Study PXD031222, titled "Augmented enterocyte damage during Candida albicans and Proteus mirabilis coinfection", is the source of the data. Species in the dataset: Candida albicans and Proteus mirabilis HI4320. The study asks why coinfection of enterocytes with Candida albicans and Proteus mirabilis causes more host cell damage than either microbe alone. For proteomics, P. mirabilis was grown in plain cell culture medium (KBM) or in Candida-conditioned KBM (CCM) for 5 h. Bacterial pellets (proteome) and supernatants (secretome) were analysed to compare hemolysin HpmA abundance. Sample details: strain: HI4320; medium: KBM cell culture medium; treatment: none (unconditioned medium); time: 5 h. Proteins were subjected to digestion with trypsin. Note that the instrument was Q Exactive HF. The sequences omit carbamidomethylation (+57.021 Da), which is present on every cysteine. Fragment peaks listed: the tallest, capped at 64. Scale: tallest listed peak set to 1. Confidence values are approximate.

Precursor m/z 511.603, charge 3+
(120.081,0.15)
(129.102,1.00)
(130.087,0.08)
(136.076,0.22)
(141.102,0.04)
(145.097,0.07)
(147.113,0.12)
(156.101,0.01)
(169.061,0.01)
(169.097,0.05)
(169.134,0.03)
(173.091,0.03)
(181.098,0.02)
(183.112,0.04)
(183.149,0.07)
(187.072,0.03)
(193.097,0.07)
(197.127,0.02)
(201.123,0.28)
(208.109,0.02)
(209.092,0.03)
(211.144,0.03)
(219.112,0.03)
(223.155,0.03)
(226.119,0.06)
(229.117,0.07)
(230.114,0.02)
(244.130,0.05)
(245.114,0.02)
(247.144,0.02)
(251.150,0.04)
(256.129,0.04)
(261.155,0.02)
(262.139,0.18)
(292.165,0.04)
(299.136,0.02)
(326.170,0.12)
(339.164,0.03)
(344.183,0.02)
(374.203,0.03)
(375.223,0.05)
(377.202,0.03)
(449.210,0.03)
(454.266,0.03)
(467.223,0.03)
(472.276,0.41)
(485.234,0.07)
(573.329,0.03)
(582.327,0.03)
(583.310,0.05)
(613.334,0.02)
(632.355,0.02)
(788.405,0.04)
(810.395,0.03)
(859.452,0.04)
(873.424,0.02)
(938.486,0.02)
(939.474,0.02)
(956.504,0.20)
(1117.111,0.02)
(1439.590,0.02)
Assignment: VEGYKPASTQPLDK
Posterior probability: 99%
Also possible: none
Modifications: none
Backbone bonds with an ion: 7 of 13
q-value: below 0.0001
Source protein: Periplasmic chaperone PpiD (ppiD, B4EU57)
Position in protein: 470-483
Protein's organism: Proteus mirabilis
Measured neutral mass: 1531.787 Da
Marked peaks: 129.102 = y1-H2O; 472.276 = y4; 201.123 = a2; 136.076 = immonium Y; 956.504 = y9; 262.139 = y2; 147.113 = y1; 326.170 = int. PLD; 130.087 = y1-NH3; 229.117 = b2; 183.149 = int. PL-CO; 485.234 = int. PASTQ; 226.119 = int. QP; 244.130 = y2-H2O; 583.310 = y5-NH3; 169.097 = int. PA; 375.223 = y3; 256.129 = int. PAS; 292.165 = int. YK; 859.452 = y8; 141.102 = int. PA-CO; 187.072 = int. EG; 582.327 = y5-H2O; 454.266 = y4-H2O; 211.144 = int. PL; 939.474 = y9-NH3; 938.486 = y9-H2O; 245.114 = y2-NH3; 230.114 = int. TQ; 169.061 = int. EG-H2O